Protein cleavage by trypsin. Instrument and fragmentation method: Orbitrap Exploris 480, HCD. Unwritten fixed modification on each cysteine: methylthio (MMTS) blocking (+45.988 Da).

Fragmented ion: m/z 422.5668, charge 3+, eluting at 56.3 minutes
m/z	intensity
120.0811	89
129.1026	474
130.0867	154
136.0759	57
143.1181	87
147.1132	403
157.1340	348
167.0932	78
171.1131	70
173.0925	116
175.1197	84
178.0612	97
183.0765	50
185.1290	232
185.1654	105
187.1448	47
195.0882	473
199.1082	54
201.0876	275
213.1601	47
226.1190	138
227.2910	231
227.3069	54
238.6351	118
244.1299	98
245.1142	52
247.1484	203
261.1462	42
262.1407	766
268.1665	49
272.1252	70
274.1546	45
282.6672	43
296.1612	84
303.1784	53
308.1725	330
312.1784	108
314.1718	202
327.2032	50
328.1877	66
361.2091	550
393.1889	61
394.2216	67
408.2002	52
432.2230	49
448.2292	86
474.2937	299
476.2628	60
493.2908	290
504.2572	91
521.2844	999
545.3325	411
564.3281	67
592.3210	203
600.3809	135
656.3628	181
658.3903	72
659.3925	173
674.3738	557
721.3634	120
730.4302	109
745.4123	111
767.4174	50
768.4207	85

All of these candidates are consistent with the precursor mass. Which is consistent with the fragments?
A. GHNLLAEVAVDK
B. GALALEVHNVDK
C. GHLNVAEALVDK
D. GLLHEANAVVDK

C, which is GHLNVAEALVDK.

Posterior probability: 99%
Assignments: y1 +K (147.1132), y2 +D (262.1407), y3 +V (361.2091), y4 +L (474.2937), y5 +A (545.3325), y6 +E (674.3738), y7 +A (745.4123), b2 +GH (195.0882), b3 +L (308.1725), b5 +NV (521.2844), b5++ (261.1462), b6 +A (592.3210), b7 +E (721.3634), y1-H2O (129.1026), y1-NH3 (130.0867), y2-H2O (244.1299), y2-NH3 (245.1142), y6-H2O (656.3628), b5-NH3 (504.2572), a2 (167.0932), a5 (493.2908), a6 (564.3281), internal-VA-CO (143.1181), internal-AL-CO (157.1340), internal-VA (171.1131), internal-AE-CO (173.0925), internal-AE-H2O (183.0765), internal-AL (185.1290), internal-LV-CO (185.1654), internal-AE (201.0876), internal-LV (213.1601), internal-AEA (272.1252), internal-EAL-H2O (296.1612), internal-EAL (314.1718), internal-LNV (327.2032), internal-LVD (328.1877)